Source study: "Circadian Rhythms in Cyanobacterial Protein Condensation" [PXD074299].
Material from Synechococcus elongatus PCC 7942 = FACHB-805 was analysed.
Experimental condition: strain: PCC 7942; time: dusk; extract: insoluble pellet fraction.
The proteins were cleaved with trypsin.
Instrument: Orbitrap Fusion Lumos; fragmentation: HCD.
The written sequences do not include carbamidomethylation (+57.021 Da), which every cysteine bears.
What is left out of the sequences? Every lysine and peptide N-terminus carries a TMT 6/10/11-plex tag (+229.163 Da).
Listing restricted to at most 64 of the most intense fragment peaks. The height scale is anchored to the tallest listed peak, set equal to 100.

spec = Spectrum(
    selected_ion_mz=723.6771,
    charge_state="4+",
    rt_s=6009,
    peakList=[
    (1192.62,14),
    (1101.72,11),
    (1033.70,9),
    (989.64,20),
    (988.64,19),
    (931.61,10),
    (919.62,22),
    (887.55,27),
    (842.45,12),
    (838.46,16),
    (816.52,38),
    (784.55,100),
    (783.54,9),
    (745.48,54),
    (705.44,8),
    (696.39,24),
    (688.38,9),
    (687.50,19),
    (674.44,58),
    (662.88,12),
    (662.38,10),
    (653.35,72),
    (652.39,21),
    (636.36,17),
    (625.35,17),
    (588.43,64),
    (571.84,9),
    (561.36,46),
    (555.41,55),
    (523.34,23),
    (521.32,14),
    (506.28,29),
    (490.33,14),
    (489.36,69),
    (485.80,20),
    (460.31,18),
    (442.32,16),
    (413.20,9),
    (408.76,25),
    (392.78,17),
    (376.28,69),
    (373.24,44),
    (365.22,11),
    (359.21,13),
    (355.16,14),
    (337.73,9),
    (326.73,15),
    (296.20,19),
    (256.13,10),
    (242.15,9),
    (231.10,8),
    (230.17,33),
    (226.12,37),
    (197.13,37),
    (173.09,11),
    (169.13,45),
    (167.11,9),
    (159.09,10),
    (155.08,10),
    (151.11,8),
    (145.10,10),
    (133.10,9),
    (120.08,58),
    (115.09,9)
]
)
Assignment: FLAIAAATATESELTALGFPVVLK
Probability correct: 0.99
Modifications: only the fixed ones; Formula: C130[13C]8H225N27[15N]2O37; Backbone bonds with an ion: 13 of 23; Precursor neutral mass: 2890.679 Da; Residues the ladder does not order: F1-L2, T8-A16, L17-G18
Peak identities: 784.55 (y5); 489.36 (y2); 376.28 (y1); 588.43 (y3); 120.08 (Imm-F); 674.44 (b4); 745.48 (b5); 561.36 (b3); 169.13 (int(PV-28)); 816.52 (b6); 197.13 (int(PV)); 230.17 (whole tag); 887.55 (b7); 687.50 (y4); 296.20 (int(PVV)); 392.78 (y5(2+)); 490.33 (b2); 173.09 (int(AT)); 1101.72 (y8); 931.61 (y6); 145.10 (int(AT-28)); 155.08 (int(AT-18)); 242.15 (int(ALG)); 231.10 (int(TE))